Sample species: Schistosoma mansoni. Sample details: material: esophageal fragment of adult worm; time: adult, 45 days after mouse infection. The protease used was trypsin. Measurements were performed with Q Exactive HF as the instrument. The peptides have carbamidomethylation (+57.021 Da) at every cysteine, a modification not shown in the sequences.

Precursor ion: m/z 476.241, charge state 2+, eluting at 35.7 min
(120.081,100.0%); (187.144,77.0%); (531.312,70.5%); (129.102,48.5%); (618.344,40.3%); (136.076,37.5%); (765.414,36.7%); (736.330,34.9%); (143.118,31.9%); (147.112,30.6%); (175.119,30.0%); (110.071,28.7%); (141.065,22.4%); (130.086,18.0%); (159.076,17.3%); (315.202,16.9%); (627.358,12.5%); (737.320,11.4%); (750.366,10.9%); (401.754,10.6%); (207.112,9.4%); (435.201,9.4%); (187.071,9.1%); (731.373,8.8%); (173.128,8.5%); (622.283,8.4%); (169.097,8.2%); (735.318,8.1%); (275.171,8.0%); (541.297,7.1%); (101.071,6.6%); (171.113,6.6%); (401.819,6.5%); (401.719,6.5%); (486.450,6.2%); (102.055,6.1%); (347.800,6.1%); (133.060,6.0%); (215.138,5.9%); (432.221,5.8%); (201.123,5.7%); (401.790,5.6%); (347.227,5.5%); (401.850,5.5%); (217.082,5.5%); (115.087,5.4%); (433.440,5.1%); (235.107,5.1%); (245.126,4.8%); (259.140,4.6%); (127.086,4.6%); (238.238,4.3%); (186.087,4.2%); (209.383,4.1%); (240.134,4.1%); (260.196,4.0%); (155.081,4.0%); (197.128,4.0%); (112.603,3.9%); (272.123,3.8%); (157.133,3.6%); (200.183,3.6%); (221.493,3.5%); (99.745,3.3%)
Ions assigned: 120.081 [immonium F], 129.102 [y1-H2O], 130.086 [y1-NH3], 147.112 [y1], 159.076 [a2], 187.071 [b2], 260.196 [y2], 272.123 [int. SPS], 347.227 [y3], 531.312 [y5], 618.344 [y6], 765.414 [y7]
Proposed sequence: ADFSPSSIK, probability 99%
Modifications: none
Calculated monoisotopic mass: 950.4709 Da
Bonds covered: 6 of 8
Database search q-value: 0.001
Precursor neutral mass: 950.467 Da
Residues the ladder does not order: A1-D2, P5-S6